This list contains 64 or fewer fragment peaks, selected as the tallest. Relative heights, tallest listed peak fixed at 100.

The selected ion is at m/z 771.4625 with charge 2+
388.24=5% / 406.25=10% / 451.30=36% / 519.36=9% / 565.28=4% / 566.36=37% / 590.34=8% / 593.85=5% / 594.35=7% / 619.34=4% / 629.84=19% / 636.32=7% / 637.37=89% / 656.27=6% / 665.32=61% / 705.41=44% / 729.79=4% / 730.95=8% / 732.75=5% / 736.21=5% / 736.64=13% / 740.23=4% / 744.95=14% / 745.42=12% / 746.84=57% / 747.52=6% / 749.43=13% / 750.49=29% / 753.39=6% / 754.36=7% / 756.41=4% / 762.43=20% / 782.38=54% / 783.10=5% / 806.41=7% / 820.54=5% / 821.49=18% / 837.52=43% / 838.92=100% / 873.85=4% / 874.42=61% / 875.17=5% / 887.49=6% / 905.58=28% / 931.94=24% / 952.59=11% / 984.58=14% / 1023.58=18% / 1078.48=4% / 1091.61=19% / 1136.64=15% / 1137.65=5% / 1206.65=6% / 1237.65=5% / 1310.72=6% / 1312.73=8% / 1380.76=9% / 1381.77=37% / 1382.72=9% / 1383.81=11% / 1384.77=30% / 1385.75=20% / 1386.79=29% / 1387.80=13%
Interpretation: [+304.2071]-TIADTVWK[+304.2071] 99%
Molecular formula: C59[13C]14H118N12[15N]4O19
Calculated monoisotopic mass: 1540.9110 Da
Bonds covered: 7 of 7
From protein: Lauroyl (KY5_1310c, A0A291Q493)
Organism: Streptomyces formicae
Residues the ladder does not order: none
Marked peaks: b1 406.25 | y1 451.30 | b2 519.36 | b3 590.34 | y2-H2O 619.34 | y2 637.37 | b4 705.41 | y3 736.64 | precursor-H2O^2 762.43 | b5 806.41 | y4-NH3 820.54 | y4 837.52 | b6-H2O 887.49 | b6 905.58 | y5 952.59 | y6 1023.58 | b7 1091.61 | y7 1136.64 | y7 13C 1137.65

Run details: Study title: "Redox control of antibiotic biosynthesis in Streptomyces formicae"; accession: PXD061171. Organism(s): Streptomyces formicae. The sample: material: whole-cell biomass; medium: SFM agar; time: 5 days growth. Digestion protease: trypsin. Fragmentation was carried out by CID, with Orbitrap Eclipse as the instrument. MS2 resolution: low (0.5 m/z tolerance).